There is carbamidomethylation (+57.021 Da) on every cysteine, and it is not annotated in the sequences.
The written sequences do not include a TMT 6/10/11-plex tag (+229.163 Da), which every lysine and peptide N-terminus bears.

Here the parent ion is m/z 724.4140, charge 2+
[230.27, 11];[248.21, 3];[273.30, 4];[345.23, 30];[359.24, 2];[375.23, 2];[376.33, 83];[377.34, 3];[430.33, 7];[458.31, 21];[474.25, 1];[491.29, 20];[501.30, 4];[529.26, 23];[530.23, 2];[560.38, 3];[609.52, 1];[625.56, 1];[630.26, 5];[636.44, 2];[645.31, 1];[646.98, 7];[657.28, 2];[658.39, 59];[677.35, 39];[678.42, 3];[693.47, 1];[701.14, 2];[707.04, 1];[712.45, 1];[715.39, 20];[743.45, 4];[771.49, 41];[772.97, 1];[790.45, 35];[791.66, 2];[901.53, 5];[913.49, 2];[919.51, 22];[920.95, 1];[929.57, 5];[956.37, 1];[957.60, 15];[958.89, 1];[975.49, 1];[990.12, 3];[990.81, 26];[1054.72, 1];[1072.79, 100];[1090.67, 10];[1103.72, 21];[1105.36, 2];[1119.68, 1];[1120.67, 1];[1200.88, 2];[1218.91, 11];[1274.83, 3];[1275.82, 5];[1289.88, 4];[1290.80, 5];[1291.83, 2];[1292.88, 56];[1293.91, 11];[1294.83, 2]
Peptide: DLAELWDK (99%)
Mods: only the fixed ones
Error: +0.7 ppm
Matched intensity: 60%
Bonds covered: 7 of 7
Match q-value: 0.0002
Species: Paratrimastix pyriformis
Neutral mass: 1446.813 Da
Order not shown by the fragments: none
Assigned peaks:
- b1, 345.23
- y1-NH3, 359.24
- y1, 376.33
- y1 isotope, 377.34
- a2, 430.33
- b2, 458.31
- y2, 491.29
- a3, 501.30
- b3, 529.26
- b3 isotope, 530.23
- b4, 658.39
- y3, 677.35
- y3 isotope, 678.42
- precursor-H2O 2+, 715.39
- a5, 743.45
- b5, 771.49
- y4, 790.45
- y5-H2O, 901.53
- y5, 919.51
- a6, 929.57
- b6, 957.60
- y7, 1103.72

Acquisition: Source species: Paratrimastix pyriformis. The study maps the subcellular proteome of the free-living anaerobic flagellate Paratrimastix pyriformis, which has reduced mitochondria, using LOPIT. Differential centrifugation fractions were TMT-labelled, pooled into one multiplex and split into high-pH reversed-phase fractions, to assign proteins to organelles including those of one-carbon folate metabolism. Conditions of this sample: material: cells; tmt channels: differential centrifugation subcellular fractions (LOPIT). Proteolysis was carried out with trypsin. The fragmentation method was CID, and the measurements were made on Orbitrap Fusion. The fragment scans are low resolution (about ±0.5 m/z).